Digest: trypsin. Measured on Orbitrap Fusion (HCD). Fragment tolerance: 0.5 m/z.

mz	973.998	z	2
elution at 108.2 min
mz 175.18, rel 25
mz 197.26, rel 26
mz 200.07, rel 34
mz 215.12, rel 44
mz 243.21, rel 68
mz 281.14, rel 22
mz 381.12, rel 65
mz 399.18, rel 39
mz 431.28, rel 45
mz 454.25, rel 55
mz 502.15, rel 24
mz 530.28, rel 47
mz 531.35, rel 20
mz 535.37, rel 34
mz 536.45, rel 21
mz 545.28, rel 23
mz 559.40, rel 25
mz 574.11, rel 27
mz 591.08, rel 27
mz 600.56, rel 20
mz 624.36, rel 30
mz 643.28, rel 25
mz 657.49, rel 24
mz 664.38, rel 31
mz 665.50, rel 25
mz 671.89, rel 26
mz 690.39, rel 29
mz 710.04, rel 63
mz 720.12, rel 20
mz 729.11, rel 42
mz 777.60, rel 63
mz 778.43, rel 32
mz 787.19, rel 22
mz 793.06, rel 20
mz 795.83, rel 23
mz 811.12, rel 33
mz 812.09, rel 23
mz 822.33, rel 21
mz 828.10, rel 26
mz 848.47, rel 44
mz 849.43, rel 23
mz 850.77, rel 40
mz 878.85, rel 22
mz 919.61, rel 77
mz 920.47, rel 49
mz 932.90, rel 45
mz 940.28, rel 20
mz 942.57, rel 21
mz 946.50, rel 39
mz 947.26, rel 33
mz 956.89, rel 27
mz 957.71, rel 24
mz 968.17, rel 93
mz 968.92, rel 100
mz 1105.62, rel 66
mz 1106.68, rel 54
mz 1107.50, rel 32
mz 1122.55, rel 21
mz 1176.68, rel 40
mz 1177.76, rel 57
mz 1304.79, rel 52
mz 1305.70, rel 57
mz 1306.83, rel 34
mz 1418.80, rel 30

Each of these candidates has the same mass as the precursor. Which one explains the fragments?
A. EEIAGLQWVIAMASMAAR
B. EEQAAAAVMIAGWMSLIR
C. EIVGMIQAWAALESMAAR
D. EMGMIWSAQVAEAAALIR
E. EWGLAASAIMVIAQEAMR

Answer: C
b and y ions matched to peaks: 2 for A, 5 for B, 13 for C, 2 for D and 1 for E.

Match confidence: 0.99
Fragment assignments: y(1) = 175.18 | y(5) = 535.37 | y(6) = 664.38 | y(7) = 777.60 | y(8) = 848.47 | y(9) = 919.61 | y(10) = 1105.62 | y(11) = 1176.68 | y(12) = 1304.79 | b(2) = 243.21 | b(4) = 399.18 | b(5) = 530.28 | b(6) = 643.28 | a(2) = 215.12 | b(5)+i = 531.35 | y(7)+i = 778.43 | y(8)+i = 849.43 | y(9)+i = 920.47 | y(10)+i = 1106.68